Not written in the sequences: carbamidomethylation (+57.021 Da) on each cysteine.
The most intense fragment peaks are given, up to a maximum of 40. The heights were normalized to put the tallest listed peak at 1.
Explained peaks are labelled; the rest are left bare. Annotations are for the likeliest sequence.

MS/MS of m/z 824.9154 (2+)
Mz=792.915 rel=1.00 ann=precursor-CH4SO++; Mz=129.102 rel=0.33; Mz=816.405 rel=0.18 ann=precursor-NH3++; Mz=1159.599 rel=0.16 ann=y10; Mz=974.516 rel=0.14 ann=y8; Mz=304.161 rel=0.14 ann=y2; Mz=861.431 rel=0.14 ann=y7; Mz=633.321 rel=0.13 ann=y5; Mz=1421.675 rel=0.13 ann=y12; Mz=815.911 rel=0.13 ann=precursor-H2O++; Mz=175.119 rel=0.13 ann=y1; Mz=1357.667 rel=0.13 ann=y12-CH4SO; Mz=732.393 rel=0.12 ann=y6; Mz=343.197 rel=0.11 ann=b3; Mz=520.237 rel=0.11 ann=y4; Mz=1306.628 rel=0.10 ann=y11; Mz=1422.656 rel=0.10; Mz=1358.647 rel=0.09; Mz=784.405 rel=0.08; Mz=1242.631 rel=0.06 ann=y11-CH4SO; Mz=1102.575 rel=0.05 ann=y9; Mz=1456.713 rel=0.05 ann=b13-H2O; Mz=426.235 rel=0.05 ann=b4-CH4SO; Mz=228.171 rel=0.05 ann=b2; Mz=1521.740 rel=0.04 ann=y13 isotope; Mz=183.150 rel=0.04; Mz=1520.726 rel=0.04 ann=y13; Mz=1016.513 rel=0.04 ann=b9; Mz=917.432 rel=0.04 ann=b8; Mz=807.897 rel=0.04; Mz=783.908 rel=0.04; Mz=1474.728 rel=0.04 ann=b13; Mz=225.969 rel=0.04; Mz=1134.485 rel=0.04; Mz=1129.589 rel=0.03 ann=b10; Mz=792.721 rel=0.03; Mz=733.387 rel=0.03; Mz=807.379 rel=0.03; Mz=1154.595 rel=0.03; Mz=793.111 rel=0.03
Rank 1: KVDM(ox)GQLEVLSEER [0.99]
Chemical formula: C68H117N19O26S; Error: +1.5 ppm; Share of listed intensity explained: 78%; Bonds covered: 12 of 13; Precursor neutral mass: 1647.816 Da; Residues whose order the peaks leave open: S11-E12

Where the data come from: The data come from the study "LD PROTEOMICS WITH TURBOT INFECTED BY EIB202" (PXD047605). The sample was obtained from Scophthalmus maximus. The protease here was trypsin. The instrument in this experiment was Q Exactive HF; ions were fragmented by HCD.